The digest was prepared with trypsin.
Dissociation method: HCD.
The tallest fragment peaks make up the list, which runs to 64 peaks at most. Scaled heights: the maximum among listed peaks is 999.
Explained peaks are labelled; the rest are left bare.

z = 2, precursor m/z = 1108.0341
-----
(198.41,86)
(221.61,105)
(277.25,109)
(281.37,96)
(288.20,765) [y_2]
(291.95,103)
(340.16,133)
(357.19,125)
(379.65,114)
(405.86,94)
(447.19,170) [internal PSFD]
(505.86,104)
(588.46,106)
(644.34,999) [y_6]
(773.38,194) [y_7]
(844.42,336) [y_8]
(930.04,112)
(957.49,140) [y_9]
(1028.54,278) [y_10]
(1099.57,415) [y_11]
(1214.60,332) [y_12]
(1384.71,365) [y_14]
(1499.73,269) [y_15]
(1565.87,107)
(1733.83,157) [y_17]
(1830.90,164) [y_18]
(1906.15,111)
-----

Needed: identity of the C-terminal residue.
That is arginine (R).

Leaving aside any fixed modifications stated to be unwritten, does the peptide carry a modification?
No, none to report.

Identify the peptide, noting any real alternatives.
  VGNNPSFDGLDAALAEPGSDIR (firm, 99%)

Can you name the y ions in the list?
y2, y6, y7, y8, y9, y10, y11, y12, y14, y15, y17 and y18.

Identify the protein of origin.
Formate-dependent phosphoribosylglycinamide formyltransferase (purT, Q8KDJ0), residues 323 to 344.